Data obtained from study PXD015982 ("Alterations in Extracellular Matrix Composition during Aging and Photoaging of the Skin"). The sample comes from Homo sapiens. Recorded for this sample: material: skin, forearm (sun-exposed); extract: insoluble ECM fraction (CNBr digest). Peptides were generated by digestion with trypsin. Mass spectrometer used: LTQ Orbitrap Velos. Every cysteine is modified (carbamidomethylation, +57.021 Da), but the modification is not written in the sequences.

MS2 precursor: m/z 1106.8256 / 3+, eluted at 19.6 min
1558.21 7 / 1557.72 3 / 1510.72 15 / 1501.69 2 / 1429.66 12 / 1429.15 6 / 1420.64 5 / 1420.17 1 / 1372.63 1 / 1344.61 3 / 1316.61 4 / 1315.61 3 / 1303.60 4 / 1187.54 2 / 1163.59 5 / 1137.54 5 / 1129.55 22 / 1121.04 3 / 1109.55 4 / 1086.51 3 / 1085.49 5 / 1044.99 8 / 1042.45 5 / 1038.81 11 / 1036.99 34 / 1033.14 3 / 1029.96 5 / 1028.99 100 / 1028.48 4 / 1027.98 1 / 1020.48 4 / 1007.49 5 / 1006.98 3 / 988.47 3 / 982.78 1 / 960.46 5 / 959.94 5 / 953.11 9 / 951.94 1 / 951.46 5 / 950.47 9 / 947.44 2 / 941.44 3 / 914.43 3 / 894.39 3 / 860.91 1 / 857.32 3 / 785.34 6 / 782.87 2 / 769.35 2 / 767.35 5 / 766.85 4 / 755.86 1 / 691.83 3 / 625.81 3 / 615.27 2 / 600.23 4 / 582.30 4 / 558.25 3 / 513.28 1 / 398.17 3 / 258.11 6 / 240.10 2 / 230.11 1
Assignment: GM(+15.99)P(+15.99)GSP(+15.99)GGP(+15.99)GSDGKPGP(+15.99)PGSQGESGRP(+15.99)GPP(+15.99)GPSGPR (very low, 15%); else GM(+15.99)P(+15.99)GSP(+15.99)GGP(+15.99)GSDGKPGPP(+15.99)GSQGESGRP(+15.99)GP(+15.99)PGPSGPR (very low, 15%); else none of these (medium, 70%)
Precursor neutral mass: 3317.455 Da
Fragment ions, taking the likeliest candidate:
- int(P(+15.99)GS-H2O), 240.10
- int(P(+15.99)GS), 258.11
- b5-CH4SO, 398.17
- y5, 513.28
- int(P(+15.99)GSDGK), 558.25
- y12++, 582.30
- y13++, 625.81
- y16++, 782.87
- y10, 950.47
- y20++, 959.94
- y21++, 988.47
- y22-H2O++, 1027.98
- y22-NH3++, 1028.48
- y22++, 1036.99
- y34+++, 1038.81
- precursor-CH4SO+++, 1085.49
- y24-NH3++, 1121.04
- y24++, 1129.55
- y12, 1163.59
- y28++, 1315.61
- y30++, 1372.63
- y31-NH3++, 1420.64
- y31++, 1429.15
- y31++ M+1, 1429.66
- y34++, 1557.72
- y34++ M+1, 1558.21